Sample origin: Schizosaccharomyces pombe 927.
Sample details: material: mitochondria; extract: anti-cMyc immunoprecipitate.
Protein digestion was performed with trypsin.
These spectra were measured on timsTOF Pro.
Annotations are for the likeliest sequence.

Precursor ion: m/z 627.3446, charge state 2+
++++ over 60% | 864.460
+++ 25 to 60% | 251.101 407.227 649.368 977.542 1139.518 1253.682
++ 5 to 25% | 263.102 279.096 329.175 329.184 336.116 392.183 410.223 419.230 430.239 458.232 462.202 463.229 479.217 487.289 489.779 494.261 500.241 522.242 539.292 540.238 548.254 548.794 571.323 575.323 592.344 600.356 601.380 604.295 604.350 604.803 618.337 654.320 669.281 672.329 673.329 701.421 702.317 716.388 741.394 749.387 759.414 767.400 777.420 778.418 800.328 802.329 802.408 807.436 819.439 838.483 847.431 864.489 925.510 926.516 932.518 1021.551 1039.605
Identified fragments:
b3	329.184
y5	487.289
y11-NH3²⁺	575.323
p-H2O²⁺	618.337
b6	654.320
y7	701.421
b7-H2O	749.387
b7	767.400
y8	838.483
b8-NH3	847.431
b8	864.460
y9	925.510
y9 M+1	926.516
y10-NH3	1021.551
p	1253.682
Peptide: SQLSHTLPVGSK [0.98]
Precursor mass error: -2.3 ppm; Explained intensity: 34%; Cleavages seen: 6 of 11; From protein: Protein rgg8 (rgg8, O14106); Taxon: Schizosaccharomyces pombe; Observed mass: 1252.675 Da; Residues whose order the peaks leave open: S1-L3, V9-K12